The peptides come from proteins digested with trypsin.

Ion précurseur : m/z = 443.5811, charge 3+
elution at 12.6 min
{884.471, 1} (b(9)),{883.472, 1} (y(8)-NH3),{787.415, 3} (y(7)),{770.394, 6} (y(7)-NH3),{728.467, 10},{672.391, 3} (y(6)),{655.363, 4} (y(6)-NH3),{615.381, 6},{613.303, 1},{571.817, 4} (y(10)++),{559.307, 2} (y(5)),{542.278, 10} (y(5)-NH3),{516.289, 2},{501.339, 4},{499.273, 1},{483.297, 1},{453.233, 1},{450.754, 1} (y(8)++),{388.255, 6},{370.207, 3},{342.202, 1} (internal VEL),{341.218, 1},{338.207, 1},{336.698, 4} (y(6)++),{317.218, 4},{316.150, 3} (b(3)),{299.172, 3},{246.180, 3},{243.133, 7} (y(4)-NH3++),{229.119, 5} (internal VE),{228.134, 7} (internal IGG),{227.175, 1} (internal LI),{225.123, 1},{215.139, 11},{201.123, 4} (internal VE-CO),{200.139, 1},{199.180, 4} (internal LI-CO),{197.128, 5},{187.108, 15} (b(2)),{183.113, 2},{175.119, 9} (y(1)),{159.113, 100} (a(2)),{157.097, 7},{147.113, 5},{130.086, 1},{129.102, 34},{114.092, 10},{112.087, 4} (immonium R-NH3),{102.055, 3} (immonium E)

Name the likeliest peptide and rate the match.
SVELIDIGGNRR (firm, 99%)

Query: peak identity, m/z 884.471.
The ion observed at m/z 884.471 is b(9). It represents the first 9 residues (SVELIDIGG), charge 1+.